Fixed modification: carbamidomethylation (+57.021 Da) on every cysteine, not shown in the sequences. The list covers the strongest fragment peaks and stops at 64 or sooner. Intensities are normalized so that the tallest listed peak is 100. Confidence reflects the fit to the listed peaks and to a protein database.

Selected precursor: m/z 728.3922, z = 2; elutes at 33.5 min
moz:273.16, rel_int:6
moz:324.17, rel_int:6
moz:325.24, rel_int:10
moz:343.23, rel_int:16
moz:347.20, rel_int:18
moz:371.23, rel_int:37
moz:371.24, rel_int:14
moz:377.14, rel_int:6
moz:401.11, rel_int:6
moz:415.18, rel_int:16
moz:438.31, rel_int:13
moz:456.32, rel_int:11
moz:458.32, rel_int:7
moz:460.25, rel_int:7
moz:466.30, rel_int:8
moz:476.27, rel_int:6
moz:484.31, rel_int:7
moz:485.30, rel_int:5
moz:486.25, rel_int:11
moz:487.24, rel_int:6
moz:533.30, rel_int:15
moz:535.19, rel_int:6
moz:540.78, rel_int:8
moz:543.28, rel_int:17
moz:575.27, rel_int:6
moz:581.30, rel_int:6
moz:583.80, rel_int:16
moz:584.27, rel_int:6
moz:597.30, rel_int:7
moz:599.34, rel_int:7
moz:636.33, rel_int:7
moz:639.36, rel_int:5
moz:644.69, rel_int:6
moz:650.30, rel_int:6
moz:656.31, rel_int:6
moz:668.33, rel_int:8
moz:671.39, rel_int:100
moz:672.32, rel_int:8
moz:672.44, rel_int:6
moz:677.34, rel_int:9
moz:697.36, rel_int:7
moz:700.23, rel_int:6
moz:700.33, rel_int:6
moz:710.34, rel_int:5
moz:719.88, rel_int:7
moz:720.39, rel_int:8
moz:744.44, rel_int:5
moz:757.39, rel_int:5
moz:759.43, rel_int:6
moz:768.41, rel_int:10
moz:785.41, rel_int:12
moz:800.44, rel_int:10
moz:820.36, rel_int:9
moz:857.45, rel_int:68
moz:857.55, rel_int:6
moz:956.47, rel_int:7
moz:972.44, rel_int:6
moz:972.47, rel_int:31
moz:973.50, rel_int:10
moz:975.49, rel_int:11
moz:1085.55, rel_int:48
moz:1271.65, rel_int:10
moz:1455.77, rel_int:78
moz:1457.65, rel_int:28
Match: IASVLDGEPNLTAR
ID confidence: 0.99
Alternative assignments: -
Chemical formula: C62H106N18O22 | Bonds covered: 7 of 13 | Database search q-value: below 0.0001 | Source protein: GAF domain-containing protein (CCNA_02362, A0A0H3CA94) | Residues: 25-38 | Cleavage: one end was not made by the enzyme | Order taken from the database: I1-A2, S3-V4, P9-L11, T12-R14
Peak annotations: 347.20 y3, 371.23 b4, 415.18 internal-LDGE, 456.32 a5, 466.30 b5-H2O, 484.31 b5, 543.28 y10++, 583.80 y11-H2O++, 599.34 b6, 636.33 y12++, 671.39 y6, 719.88 precursor-NH3++, 785.41 b8, 800.44 y7, 857.45 y8, 972.47 y9, 1085.55 y10, 1271.65 y12, 1455.77 precursor

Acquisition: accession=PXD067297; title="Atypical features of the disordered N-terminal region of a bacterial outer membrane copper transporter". The origin of the sample is Caulobacter vibrioides NA1000. Conditions of this sample: strain: NA1000; medium: PYE. The proteins were cleaved with trypsin. The peptides were measured on timsTOF Pro.